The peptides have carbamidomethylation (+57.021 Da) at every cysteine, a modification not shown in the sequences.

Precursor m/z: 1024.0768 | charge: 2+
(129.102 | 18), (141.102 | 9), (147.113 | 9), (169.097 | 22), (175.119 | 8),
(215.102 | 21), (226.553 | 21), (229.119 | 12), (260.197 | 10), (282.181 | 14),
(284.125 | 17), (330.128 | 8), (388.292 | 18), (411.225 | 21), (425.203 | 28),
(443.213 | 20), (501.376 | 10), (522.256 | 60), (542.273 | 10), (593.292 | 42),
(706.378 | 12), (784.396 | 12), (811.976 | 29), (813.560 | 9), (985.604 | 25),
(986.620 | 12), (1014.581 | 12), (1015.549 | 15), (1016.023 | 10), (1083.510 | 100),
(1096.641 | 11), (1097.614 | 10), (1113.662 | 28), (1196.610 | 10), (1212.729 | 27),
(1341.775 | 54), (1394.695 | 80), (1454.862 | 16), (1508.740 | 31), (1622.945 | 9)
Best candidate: (-17.03)-QVVDPAIEVQGDNVVIKLK
Estimated confidence: 0.99
PTMs: cyclisation to pyroglutamate on the N-terminus | Formula: C92H155N23O29 | Calculated mass: 2046.1361 Da | Mass error: +1.4 ppm | Explained intensity: 60% | Cleavages seen: 12 of 18 | Source protein: ABC-type dipeptide transport system, periplasmic component (Ferpe_0761, H9UBI5) | Protein's organism: Fervidobacterium pennivorans
Peak identities: 129.10 y1-H2O; 141.10 int PA-CO; 147.11 y1; 169.10 int PA; 215.10 int VD; 229.12 int EV; 260.20 y2; 282.18 a3; 284.13 int DPA; 388.29 y3; 411.23 int VVDP; 425.20 b4; 501.38 y4; 522.26 b5; 593.29 b6; 706.38 b7; 811.98 y15++; 813.56 y7; 985.60 y9; 1096.64 y10-NH3; 1113.66 y10; 1212.73 y11; 1341.78 y12; 1454.86 y13; 1622.95 y15

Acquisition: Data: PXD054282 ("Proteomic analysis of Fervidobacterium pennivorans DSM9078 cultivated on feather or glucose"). Sample: Fervidobacterium pennivorans DSM 9078. Recorded for this sample: strain: DSM 9078; genome: CP003260. Enzyme: trypsin. Source instrument: Orbitrap Exploris 480.